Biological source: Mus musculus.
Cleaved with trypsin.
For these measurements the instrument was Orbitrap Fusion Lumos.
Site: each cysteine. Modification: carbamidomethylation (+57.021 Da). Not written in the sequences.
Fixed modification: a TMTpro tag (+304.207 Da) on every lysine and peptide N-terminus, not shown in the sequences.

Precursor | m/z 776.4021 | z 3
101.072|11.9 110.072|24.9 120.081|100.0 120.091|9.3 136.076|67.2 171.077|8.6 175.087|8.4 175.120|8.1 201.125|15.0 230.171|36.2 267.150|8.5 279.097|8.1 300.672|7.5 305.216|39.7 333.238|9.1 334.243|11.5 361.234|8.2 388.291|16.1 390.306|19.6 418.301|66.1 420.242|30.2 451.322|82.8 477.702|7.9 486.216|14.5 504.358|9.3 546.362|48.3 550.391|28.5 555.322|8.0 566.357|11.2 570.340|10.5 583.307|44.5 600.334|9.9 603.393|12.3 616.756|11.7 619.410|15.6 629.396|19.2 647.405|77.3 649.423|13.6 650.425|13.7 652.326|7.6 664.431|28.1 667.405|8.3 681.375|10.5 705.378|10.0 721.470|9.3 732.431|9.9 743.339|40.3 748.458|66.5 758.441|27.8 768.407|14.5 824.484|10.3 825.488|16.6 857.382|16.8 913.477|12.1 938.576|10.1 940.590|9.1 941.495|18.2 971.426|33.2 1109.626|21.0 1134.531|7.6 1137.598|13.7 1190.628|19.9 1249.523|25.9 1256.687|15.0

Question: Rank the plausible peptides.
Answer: DYCNNYDLTSLNVK, probability 99%

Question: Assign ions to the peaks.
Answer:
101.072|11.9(n/a) 110.072|24.9(n/a) 120.081|100.0(n/a) 120.091|9.3(n/a) 136.076|67.2(Imm-Y) 171.077|8.6(n/a) 175.087|8.4(n/a) 175.120|8.1(n/a) 201.125|15.0(n/a) 230.171|36.2(n/a) 267.150|8.5(n/a) 279.097|8.1(n/a) 300.672|7.5(n/a) 305.216|39.7(cleaved tag) 333.238|9.1(n/a) 334.243|11.5(n/a) 361.234|8.2(n/a) 388.291|16.1(n/a) 390.306|19.6(n/a) 418.301|66.1(n/a) 420.242|30.2(b1) 451.322|82.8(y1) 477.702|7.9(n/a) 486.216|14.5(n/a) 504.358|9.3(n/a) 546.362|48.3(n/a) 550.391|28.5(y2) 555.322|8.0(n/a) 566.357|11.2(n/a) 570.340|10.5(n/a) 583.307|44.5(b2) 600.334|9.9(n/a) 603.393|12.3(n/a) 616.756|11.7(n/a) 619.410|15.6(n/a) 629.396|19.2(n/a) 647.405|77.3(y3-NH3) 649.423|13.6(n/a) 650.425|13.7(n/a) 652.326|7.6(n/a) 664.431|28.1(y3) 667.405|8.3(n/a) 681.375|10.5(n/a) 705.378|10.0(n/a) 721.470|9.3(n/a) 732.431|9.9(n/a) 743.339|40.3(b3) 748.458|66.5(n/a) 758.441|27.8(n/a) 768.407|14.5(n/a) 824.484|10.3(n/a) 825.488|16.6(n/a) 857.382|16.8(b4) 913.477|12.1(n/a) 938.576|10.1(n/a) 940.590|9.1(n/a) 941.495|18.2(n/a) 971.426|33.2(b5) 1109.626|21.0(n/a) 1134.531|7.6(n/a) 1137.598|13.7(n/a) 1190.628|19.9(n/a) 1249.523|25.9(b7) 1256.687|15.0(n/a)

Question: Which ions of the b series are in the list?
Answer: b1, b2, b3, b4, b5 and b7.

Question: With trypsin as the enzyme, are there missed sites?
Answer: No missed sites.

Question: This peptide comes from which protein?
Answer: Caskin-1 (Caskin1, Q6P9K8), residues 291 to 304.